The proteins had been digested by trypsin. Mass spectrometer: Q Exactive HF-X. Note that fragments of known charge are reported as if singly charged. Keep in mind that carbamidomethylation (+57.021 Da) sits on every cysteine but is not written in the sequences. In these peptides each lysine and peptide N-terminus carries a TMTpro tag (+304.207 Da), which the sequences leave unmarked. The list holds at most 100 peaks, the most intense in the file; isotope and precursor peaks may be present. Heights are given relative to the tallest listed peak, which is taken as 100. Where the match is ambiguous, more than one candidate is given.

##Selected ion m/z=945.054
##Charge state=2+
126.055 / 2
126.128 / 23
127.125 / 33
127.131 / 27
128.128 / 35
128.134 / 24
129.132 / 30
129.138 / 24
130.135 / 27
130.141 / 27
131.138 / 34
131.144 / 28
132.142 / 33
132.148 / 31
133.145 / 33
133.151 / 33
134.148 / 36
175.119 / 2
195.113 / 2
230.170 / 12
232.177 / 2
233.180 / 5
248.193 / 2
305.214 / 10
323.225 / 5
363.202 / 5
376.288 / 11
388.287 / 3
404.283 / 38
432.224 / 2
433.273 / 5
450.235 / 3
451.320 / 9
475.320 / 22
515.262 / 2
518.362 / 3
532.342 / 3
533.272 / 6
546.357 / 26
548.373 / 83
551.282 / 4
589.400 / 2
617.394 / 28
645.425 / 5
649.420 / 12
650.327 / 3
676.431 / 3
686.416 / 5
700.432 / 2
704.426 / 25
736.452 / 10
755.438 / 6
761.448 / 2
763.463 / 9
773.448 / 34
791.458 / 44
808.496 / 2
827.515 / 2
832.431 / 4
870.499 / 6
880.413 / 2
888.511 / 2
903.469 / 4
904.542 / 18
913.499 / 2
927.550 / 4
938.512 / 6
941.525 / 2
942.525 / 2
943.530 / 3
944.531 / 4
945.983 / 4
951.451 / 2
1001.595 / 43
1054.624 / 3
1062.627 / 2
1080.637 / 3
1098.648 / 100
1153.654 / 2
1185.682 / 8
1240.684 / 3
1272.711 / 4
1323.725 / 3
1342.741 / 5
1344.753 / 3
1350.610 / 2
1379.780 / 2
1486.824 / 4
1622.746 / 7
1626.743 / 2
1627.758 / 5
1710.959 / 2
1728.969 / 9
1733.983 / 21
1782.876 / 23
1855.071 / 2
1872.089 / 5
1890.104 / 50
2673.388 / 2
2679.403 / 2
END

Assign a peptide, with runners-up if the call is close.
VAAASSPPPASTPK
Conf.: 99%

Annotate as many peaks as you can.
y1 = 451.320 | y2 = 548.373 | y3 = 649.420 | y4 = 736.452 | y6 = 904.542 | y7 = 1001.595 | y8 = 1098.648 | y9 = 1185.682 | y10 = 1272.711 | b1 = 404.283 | b2 = 475.320 | b3 = 546.357 | b4 = 617.394 | b5 = 704.426 | b6 = 791.458 | b7 = 888.511 | b10 = 1153.654 | b11 = 1240.684 | y8-H2O = 1080.637 | b5-H2O = 686.416 | b6-H2O = 773.448 | b7-H2O = 870.499 | b12-H2O = 1323.725 | a1 = 376.288 | a3 = 518.362 | a4 = 589.400 | a5 = 676.431 | a6 = 763.463 | int(PP) = 195.113 | int(PPPA) = 363.202 | int(PPPAS) = 450.235 | int(PPPAST) = 551.282 | tag ion = 305.214 | tag reporter = 126.128 | tag reporter = 127.125 | tag reporter = 127.131 | tag reporter = 128.128 | tag reporter = 128.134 | tag reporter = 129.132 | tag reporter = 129.138 | tag reporter = 130.135 | tag reporter = 130.141 | tag reporter = 131.138 | tag reporter = 131.144 | tag reporter = 132.142 | tag reporter = 132.148 | tag reporter = 133.145 | tag reporter = 133.151 | tag reporter = 134.148

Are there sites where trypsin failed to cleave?
Zero missed sites.

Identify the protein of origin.
Neural cell adhesion molecule 1 (NCAM1, A0A9F5MQT0), residues 881 to 894.

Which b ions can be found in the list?
b1, b2, b3, b4, b5, b6, b7, b10 and b11.